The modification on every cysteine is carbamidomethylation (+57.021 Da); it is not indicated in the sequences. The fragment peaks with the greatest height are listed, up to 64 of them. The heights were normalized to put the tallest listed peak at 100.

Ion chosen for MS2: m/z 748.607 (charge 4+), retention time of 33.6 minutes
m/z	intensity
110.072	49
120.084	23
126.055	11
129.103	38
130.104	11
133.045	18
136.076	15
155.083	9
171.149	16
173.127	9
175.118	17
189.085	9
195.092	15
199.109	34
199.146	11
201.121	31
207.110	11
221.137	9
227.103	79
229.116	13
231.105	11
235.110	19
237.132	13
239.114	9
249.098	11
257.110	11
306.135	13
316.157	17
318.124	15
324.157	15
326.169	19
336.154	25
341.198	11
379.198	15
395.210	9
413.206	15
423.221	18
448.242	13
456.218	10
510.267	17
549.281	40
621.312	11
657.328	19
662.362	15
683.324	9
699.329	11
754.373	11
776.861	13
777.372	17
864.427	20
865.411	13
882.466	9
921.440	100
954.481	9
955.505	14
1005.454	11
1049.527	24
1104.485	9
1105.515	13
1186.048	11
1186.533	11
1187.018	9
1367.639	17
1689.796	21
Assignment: VVPPEVSFTSCVHGQCGTKGDSLTLCR
Probability correct: 90%
Modified residues: only the fixed ones
Theoretical neutral mass: 2990.4048 Da
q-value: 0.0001
Protein: Zonadhesin (ZAN, P57999)
Protein's organism: Oryctolagus cuniculus
Measured neutral mass: 2990.399 Da
Fragment ions: 175.118 y1 +R, 448.242 y3 +LC, 549.281 y4 +T, 662.362 y5 +L, 864.427 y7 +DS, 921.440 y8 +G, 1049.527 y9 +K, 1367.639 y12 +CGT, 776.861 y14(2+) +GQ, 1689.796 y15 +H, 1186.048 y21(2+), 199.146 b2 +VV, 777.372 b22(3+), 318.124 y2-NH3, 171.149 a2, 324.157 int(PPE), 326.169 int(PEV), 336.154 int(SFT), 413.206 int(PEVS), 423.221 int(VPPE), 657.328 int(PPEVSF), 110.072 imm. H

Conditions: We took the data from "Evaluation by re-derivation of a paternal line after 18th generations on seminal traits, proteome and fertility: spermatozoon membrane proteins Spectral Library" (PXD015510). The sample originates from Oryctolagus cuniculus cuniculus. The protein sample was treated with trypsin for digestion. Instrument | TripleTOF 5600.